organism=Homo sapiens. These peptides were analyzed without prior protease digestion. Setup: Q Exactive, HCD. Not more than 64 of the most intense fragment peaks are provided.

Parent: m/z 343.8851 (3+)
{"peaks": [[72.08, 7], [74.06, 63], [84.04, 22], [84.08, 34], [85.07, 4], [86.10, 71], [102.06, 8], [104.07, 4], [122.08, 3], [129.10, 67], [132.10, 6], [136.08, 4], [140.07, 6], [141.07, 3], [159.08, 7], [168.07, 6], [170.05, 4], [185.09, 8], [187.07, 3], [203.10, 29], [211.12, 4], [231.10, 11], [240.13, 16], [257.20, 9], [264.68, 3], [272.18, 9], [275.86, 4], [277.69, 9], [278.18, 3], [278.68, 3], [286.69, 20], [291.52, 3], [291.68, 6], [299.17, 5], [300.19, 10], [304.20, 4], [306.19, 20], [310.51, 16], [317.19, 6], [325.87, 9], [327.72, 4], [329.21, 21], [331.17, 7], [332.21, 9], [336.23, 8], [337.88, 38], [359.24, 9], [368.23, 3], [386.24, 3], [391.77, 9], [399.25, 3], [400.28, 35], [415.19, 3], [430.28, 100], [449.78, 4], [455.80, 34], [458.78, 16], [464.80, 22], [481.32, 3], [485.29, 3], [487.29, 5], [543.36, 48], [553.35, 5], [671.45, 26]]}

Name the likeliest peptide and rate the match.
TEKKIARAL
Certainty: 99%

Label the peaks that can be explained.
74.06	a1+
84.04	imm E-H2O
84.08	imm K-NH3
86.10	imm L/I
102.06	imm E
132.10	y1+
203.10	a2+
231.10	b2+
257.20	int. KK
272.18	y5++
291.68	b5-H2O++
327.72	y6-NH3++
336.23	y6++
337.88	precursor-H2O+++
359.24	y3+
368.23	int. EKK-H2O
386.24	int. EKK
391.77	y7-NH3++
400.28	y7++
430.28	y4+
449.78	b8++
455.80	y8-H2O++
464.80	y8++
487.29	b4+
543.36	y5+
671.45	y6+

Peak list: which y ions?
y1, y3, y4, y5, y6, y7 and y8.

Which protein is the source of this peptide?
RNA polymerase II-associated protein 3 (RPAP3, Q9H6T3), residues 634 to 642.

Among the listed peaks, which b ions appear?
b2, b4 and b8.